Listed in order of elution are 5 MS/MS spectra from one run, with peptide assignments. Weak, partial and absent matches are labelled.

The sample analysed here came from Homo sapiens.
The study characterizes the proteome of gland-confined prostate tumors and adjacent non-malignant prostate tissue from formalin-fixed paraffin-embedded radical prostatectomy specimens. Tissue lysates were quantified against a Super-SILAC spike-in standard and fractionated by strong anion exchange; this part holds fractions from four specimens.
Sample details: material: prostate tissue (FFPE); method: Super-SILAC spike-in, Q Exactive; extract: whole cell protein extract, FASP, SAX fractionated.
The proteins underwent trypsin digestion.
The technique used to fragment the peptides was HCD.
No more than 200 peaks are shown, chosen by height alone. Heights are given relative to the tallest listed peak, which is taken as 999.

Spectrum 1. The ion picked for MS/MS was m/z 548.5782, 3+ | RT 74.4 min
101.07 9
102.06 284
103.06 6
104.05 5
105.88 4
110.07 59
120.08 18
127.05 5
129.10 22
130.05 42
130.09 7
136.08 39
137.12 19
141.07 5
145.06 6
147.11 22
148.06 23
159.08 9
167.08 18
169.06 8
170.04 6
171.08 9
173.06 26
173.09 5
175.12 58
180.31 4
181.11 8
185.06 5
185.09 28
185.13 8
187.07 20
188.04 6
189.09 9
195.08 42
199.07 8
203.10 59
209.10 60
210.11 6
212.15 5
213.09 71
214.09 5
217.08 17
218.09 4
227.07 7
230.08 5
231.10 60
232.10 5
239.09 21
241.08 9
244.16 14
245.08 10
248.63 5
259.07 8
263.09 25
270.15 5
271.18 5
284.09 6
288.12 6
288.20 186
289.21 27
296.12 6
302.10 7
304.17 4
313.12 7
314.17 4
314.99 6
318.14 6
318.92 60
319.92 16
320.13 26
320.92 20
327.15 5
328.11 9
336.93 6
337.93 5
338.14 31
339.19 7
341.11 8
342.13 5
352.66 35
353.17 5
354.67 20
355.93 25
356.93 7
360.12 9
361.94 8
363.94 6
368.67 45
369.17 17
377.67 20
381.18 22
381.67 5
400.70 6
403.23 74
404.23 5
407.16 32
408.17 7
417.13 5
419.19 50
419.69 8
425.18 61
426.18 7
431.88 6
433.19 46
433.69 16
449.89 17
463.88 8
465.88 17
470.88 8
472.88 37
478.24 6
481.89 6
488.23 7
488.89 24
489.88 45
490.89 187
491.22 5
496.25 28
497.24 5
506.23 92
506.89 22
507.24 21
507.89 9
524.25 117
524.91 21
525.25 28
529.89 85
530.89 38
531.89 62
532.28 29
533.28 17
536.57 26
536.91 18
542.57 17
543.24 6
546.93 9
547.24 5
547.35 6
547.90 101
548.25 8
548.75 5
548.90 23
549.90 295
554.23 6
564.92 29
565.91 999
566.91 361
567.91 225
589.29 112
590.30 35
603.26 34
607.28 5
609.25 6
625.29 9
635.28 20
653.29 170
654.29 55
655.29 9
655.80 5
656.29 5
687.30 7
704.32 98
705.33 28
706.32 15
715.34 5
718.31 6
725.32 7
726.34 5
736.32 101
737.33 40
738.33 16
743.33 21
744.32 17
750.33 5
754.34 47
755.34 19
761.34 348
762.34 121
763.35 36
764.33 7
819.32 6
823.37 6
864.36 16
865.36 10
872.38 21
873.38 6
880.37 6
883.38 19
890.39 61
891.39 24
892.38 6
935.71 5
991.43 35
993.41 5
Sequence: HAESVETEGN[+0.9840]GEDLR (very high)
Mods: deamidation on N10
Chemical formula: C65H102N20O30
Share of listed intensity explained: 48%
Precursor neutral mass: 1642.713 Da
Order taken from the database: H1-A2
Marked peaks:
- 175.12: y1+
- 288.20: y2+
- 403.23: y3+
- 532.28: y4+
- 589.29: y5+
- 704.32: y6+
- 352.66: y6++
- 761.34: y7+
- 381.18: y7++
- 890.39: y8+
- 991.43: y9+
- 718.31: y13++
- 209.10: b2+
- 338.14: b3+
- 425.18: b4+
- 524.25: b5+
- 653.29: b6+
- 327.15: b6++
- 754.34: b7+
- 377.67: b7++
- 883.38: b8+
- 271.18: y2-NH3+
- 687.30: y6-NH3+
- 743.33: y7-H2O+
- 872.38: y8-H2O+
- 320.13: b3-H2O+
- 407.16: b4-H2O+
- 506.23: b5-H2O+
- 635.28: b6-H2O+
- 318.14: b6-H2O++
- 736.32: b7-H2O+
- 368.67: b7-H2O++
- 433.19: b8-H2O++
- 181.11: a2+
- 496.25: a5+
- 625.29: a6+
- 726.34: a7+
- 542.57: prec-H2O+++
- 145.06: int GN[+0.9840]-CO
- 159.08: int EG-CO
- 169.06: int EG-H2O
- 173.06: int GN[+0.9840]
- 187.07: int EG
- 189.09: int ES-CO
- 199.07: int ES-H2O
- 203.10: int ET-CO
- 213.09: int ET-H2O
- 217.08: int ES
- 227.07: int ED-H2O
- 230.08: int GN[+0.9840]G
- 231.10: int ET
- 245.08: int ED
- 284.09: int EGN[+0.9840]-H2O
- 288.12: int AES
- 302.10: int EGN[+0.9840]
- 417.13: int N[+0.9840]GED
- 102.06: imm E
- 110.07: imm H
- 103.06: imm E M+1
- 210.11: b2+ M+1
- 214.09: int ET-H2O M+1
- 218.09: int ES M+1
- 232.10: int ET M+1
- 289.21: y2+ M+1
- 353.17: y6++ M+1
- 369.17: b7-H2O++ M+1
- 381.67: y7++ M+1
- 404.23: y3+ M+1
- 408.17: b4-H2O+ M+1
- 426.18: b4+ M+1
- 433.69: b8-H2O++ M+1
- 507.24: b5-H2O+ M+1
- 525.25: b5+ M+1
- 533.28: y4+ M+1
- 590.30: y5+ M+1
- 654.29: b6+ M+1
- 655.29: b6+ M+2
- 656.29: b6+ M+3
- 705.33: y6+ M+1
- 737.33: b7-H2O+ M+1
- 738.33: b7-H2O+ M+2
- 755.34: b7+ M+1
- 762.34: y7+ M+1
- 763.35: y7+ M+2
- 873.38: y8-H2O+ M+1
- 891.39: y8+ M+1

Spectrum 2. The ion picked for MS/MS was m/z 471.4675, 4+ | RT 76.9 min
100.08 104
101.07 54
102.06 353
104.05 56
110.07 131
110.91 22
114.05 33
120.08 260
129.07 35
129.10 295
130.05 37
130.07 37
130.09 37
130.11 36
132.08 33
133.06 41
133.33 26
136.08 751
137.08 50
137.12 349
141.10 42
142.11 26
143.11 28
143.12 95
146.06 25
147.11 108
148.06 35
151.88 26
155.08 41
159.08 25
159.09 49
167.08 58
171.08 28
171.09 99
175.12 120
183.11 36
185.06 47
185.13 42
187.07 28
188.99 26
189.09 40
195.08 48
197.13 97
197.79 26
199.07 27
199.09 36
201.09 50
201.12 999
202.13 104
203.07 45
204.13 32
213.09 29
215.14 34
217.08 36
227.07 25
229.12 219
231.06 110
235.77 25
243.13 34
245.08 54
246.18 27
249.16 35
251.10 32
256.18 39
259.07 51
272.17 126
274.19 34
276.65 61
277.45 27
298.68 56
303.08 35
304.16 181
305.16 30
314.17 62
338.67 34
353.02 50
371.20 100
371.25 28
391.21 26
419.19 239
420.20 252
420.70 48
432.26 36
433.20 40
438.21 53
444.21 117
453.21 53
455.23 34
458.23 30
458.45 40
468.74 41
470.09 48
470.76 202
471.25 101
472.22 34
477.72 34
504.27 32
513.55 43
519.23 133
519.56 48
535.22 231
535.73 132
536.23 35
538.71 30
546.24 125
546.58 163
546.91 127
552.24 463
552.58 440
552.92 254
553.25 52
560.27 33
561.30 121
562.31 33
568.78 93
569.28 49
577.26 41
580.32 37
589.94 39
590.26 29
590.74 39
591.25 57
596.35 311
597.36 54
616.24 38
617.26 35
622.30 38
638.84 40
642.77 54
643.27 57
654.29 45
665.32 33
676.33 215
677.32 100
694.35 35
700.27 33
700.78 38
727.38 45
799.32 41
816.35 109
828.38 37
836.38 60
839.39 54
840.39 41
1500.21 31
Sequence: DLVRN[+0.9840]SQDDYDEERK (moderate); else DLVRNSQ[+0.9840]DDYDEERK (very low)
The peaks do not settle the modification site.
Precursor neutral mass: 1881.841 Da
Marked peaks (best match):
- 147.11: y1+
- 432.26: y3+
- 561.30: y4+
- 676.33: y5+
- 338.67: y5++
- 839.39: y6+
- 420.20: y6++
- 477.72: y7++
- 535.22: y8++
- 642.77: y10++
- 519.23: y12+++
- 552.24: y13+++
- 589.94: y14+++
- 229.12: b2+
- 129.10: y1-H2O+
- 130.09: y1-NH3+
- 590.74: y9-NH3++
- 201.12: a2+
- 371.20: int VRN[+0.9840]
- 458.23: int VRN[+0.9840]S
- 101.07: imm Q
- 102.06: imm E
- 136.08: imm Y
- 137.08: imm Y M+1
- 202.13: a2+ M+1
- 420.70: y6++ M+1
- 519.56: y12+++ M+1
- 535.73: y8++ M+1
- 536.23: y8++ M+2
- 552.58: y13+++ M+1
- 552.92: y13+++ M+2
- 553.25: y13+++ M+3
- 562.31: y4+ M+1
- 591.25: y9-NH3++ M+1
- 643.27: y10++ M+1
- 677.32: y5+ M+1
- 840.39: y6+ M+1

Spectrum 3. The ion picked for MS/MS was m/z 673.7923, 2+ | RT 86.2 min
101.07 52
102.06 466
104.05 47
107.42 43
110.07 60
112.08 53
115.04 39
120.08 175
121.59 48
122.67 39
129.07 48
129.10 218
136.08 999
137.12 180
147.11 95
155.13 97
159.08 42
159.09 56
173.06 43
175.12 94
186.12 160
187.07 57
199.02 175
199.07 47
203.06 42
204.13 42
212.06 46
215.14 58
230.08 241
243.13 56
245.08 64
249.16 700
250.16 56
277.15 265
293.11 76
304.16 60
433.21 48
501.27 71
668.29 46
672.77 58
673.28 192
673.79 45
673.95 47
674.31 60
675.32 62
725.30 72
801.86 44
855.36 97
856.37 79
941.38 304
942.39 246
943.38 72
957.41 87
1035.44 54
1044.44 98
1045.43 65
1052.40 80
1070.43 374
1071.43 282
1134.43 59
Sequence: YLESEEYQ[+0.9840]ER (very high)
Mods: deamidation on Q8
Chemical formula: C58H83N13O24
Share of listed intensity explained: 56%
Precursor neutral mass: 1345.570 Da
Order taken from the database: Y1-L2, S4-E5, E6-Y7
Marked peaks:
- 175.12: y1+
- 304.16: y2+
- 433.21: y3+
- 725.30: y5+
- 941.38: y7+
- 1070.43: y8+
- 277.15: b2+
- 1052.40: y8-H2O+
- 249.16: a2+
- 673.79: prec++
- 215.14: int LE-CO
- 243.13: int LE
- 293.11: int EY
- 102.06: imm E
- 136.08: imm Y
- 250.16: a2+ M+1
- 942.39: y7+ M+1
- 1071.43: y8+ M+1

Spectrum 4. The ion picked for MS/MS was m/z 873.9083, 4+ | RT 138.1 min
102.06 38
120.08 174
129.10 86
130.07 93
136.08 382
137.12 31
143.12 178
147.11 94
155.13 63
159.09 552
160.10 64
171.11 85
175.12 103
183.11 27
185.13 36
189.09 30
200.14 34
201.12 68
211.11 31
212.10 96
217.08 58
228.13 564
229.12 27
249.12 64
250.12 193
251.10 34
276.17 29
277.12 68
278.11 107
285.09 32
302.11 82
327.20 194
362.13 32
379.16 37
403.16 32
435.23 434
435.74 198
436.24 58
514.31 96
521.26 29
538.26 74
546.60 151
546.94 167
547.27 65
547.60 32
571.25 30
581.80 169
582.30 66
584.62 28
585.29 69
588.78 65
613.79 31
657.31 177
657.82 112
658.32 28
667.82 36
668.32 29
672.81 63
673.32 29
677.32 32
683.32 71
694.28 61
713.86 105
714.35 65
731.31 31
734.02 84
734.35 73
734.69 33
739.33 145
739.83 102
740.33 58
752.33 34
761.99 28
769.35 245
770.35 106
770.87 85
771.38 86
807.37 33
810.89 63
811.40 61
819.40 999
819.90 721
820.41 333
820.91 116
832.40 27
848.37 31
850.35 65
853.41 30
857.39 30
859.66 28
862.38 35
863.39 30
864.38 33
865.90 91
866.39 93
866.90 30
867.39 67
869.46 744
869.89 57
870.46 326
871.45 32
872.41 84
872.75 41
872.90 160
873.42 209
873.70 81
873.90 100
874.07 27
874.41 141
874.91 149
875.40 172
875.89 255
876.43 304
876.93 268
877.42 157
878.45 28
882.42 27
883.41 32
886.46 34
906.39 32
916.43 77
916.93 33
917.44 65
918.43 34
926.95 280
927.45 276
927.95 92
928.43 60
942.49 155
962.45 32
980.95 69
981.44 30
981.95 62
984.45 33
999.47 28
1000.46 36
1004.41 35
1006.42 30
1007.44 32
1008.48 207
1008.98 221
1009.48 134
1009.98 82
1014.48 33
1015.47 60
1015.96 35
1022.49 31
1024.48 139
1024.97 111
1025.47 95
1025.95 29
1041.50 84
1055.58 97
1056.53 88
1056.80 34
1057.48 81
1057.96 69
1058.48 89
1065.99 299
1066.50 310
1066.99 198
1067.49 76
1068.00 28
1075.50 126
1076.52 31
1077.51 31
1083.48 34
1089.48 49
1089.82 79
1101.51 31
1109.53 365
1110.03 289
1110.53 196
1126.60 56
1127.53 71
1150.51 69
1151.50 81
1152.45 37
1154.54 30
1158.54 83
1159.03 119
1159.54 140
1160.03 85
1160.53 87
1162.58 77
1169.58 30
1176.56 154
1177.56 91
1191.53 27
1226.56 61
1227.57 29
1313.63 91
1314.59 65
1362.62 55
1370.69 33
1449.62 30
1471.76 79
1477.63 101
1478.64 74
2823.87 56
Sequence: LNVFKN[+0.9840]DQDTWDYTNPNLSGQGDPGSNPNKR (moderate); else LNVFKNDQ[+0.9840]DTWDYTNPNLSGQGDPGSNPNKR (very low)
The peaks do not settle the modification site.
Precursor neutral mass: 3491.604 Da
Marked peaks (best match):
- 175.12: y1+
- 514.31: y4+
- 869.46: y8+
- 435.23: y8++
- 1041.50: y10+
- 521.26: y10++
- 1169.58: y11+
- 585.29: y11++
- 1226.56: y12+
- 613.79: y12++
- 1313.63: y13+
- 657.31: y13++
- 713.86: y14++
- 770.87: y15++
- 819.40: y16++
- 546.60: y16+++
- 876.43: y17++
- 584.62: y17+++
- 926.95: y18++
- 1008.48: y19++
- 1065.99: y20++
- 1159.03: y21++
- 228.13: b2+
- 327.20: b3+
- 1075.50: b9+
- 538.26: b9++
- 1176.56: b10+
- 588.78: b10++
- 1362.62: b11+
- 739.33: b12++
- 928.43: b15++
- 1024.48: y10-NH3+
- 810.89: y16-NH3++
- 999.47: y19-H2O++
- 1150.51: y21-NH3++
- 211.11: b2-NH3+
- 1057.48: b9-H2O+
- 1058.48: b9-NH3+
- 1158.54: b10-H2O+
- 672.81: b11-H2O++
- 862.38: b14-H2O++
- 1024.97: b17-H2O++
- 200.14: a2+
- 873.90: prec++++
- 183.11: int LS-H2O
- 189.09: int DT-CO
- 201.12: int LS
- 212.10: int NP
- 217.08: int DT
- 276.17: int FK
- 379.16: int YTN
- 403.16: int DTW
- 120.08: imm F
- 136.08: imm Y
- 159.09: imm W
- 160.10: imm W M+1
- 435.74: y8++ M+1
- 436.24: y8++ M+2
- 546.94: y16+++ M+1
- 547.27: y16+++ M+2
- 547.60: y16+++ M+3
- 657.82: y13++ M+1
- 658.32: y13++ M+2
- 673.32: b11-H2O++ M+1
- 771.38: y15++ M+1
- 819.90: y16++ M+1
- 820.41: y16++ M+2
- 820.91: y16++ M+3
- 870.46: y8+ M+1
- 876.93: y17++ M+1
- 877.42: y17++ M+2
- 927.45: y18++ M+1
- 927.95: y18++ M+2
- 1008.98: y19++ M+1
- 1009.48: y19++ M+2
- 1009.98: y19++ M+3
- 1025.47: b17-H2O++ M+1
- 1066.50: y20++ M+1
- 1066.99: y20++ M+2
- 1067.49: y20++ M+3
- 1076.52: b9+ M+1
- 1077.51: b9+ M+2
- 1177.56: b10+ M+1
- 1227.57: y12+ M+1

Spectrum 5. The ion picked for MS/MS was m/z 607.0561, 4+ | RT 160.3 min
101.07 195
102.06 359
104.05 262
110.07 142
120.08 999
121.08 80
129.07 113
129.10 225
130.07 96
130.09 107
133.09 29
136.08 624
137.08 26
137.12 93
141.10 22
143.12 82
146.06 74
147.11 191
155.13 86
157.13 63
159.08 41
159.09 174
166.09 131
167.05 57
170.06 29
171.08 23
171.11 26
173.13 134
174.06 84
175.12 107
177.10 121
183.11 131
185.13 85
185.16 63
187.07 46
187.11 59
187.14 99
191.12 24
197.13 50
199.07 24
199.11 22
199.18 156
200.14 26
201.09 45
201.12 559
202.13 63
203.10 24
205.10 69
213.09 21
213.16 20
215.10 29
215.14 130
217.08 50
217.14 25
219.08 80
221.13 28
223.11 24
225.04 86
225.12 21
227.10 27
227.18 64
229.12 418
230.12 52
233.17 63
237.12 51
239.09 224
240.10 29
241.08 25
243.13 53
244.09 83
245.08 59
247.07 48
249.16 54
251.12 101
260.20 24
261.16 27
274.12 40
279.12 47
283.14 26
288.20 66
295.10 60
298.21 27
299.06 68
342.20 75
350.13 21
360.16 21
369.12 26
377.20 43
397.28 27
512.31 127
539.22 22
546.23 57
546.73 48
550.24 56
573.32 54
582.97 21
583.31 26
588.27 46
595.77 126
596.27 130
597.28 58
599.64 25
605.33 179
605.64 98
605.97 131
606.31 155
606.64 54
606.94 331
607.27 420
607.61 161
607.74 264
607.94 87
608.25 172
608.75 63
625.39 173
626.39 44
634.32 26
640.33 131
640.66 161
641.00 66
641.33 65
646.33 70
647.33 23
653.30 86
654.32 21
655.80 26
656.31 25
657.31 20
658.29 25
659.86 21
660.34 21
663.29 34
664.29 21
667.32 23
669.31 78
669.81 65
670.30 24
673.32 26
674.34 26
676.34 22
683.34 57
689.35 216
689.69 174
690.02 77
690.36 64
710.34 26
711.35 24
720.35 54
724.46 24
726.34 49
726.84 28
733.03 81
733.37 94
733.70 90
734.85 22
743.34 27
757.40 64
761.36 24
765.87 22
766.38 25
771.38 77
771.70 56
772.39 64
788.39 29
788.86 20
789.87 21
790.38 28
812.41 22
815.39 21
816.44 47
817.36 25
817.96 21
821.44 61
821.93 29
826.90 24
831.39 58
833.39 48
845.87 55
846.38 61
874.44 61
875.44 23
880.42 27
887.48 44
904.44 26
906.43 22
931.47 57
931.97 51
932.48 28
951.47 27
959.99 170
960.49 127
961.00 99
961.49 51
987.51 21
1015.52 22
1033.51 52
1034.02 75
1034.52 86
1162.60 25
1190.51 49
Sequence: LDMFGN[+0.9840]DDKLIFQEGKPVTEK (moderate); else LDMFGNDDKLIFQ[+0.9840]EGKPVTEK (very low)
The peaks do not settle the modification site.
Precursor neutral mass: 2424.195 Da
Marked peaks (best match):
- 147.11: y1+
- 377.20: y3+
- 573.32: y5+
- 887.48: y8+
- 1015.52: y9+
- 1162.60: y10+
- 816.44: y14++
- 582.97: y15+++
- 931.47: y16++
- 959.99: y17++
- 640.33: y17+++
- 1033.51: y18++
- 689.35: y18+++
- 733.03: y19+++
- 771.38: y20+++
- 229.12: b2+
- 360.16: b3+
- 129.10: y1-H2O+
- 130.09: y1-NH3+
- 951.47: y17-NH3++
- 546.23: b5-H2O+
- 761.36: b13-NH3++
- 201.12: a2+
- 101.07: imm Q
- 102.06: imm E
- 104.05: imm M
- 120.08: imm F
- 121.08: imm F M+1
- 202.13: a2+ M+1
- 230.12: b2+ M+1
- 583.31: y15+++ M+1
- 640.66: y17+++ M+1
- 689.69: y18+++ M+1
- 690.02: y18+++ M+2
- 733.37: y19+++ M+1
- 733.70: y19+++ M+2
- 931.97: y16++ M+1
- 932.48: y16++ M+2
- 960.49: y17++ M+1
- 961.00: y17++ M+2
- 1034.02: y18++ M+1
- 1034.52: y18++ M+2